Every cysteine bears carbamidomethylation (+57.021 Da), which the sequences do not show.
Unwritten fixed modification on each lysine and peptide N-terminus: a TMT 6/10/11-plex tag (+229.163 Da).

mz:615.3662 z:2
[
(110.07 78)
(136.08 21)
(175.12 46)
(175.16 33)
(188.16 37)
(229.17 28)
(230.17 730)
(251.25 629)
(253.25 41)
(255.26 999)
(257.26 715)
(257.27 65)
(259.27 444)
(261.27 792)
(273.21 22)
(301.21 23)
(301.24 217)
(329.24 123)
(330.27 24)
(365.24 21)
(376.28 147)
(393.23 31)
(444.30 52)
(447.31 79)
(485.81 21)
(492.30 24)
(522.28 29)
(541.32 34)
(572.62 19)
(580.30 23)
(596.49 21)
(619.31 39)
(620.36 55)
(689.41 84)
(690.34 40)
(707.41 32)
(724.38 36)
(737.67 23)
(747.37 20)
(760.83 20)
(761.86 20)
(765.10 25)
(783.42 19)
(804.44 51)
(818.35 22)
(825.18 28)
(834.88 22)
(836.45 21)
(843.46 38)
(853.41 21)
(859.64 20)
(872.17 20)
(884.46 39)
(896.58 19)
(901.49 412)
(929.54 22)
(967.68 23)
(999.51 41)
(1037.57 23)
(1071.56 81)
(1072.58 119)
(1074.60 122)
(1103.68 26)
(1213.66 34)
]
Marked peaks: y1 +K 376.28, y2 +A 447.31, y4 +NQ 689.41, y5 +D 804.44, y6 +P 901.49, b1 +V 329.24, b3 +PD 541.32, b5 +NQ 783.42, y6-NH3 884.46, b6-H2O 836.45, a1 301.24, cleaved tag 230.17
Top candidate: VPDNQAK - 95%
Theoretical neutral mass: 1228.7181 Da
Precursor mass error: -0.2 ppm
Share of listed intensity explained: 27%
Bonds covered: 5 of 6
Observed mass: 1228.718 Da

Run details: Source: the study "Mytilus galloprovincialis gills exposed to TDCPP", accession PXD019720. The sample is from Mytilus galloprovincialis. Conditions of this sample: run type: fraction series; material: gills; mixed conditions: control, solvent control (acetone) and TDCPP 10 µg/L at 7 and 28 days; extract: high pH reversed-phase peptide fraction; fraction: fraction 4. Protein digestion was performed with trypsin. The spectra were recorded on LTQ Orbitrap Elite.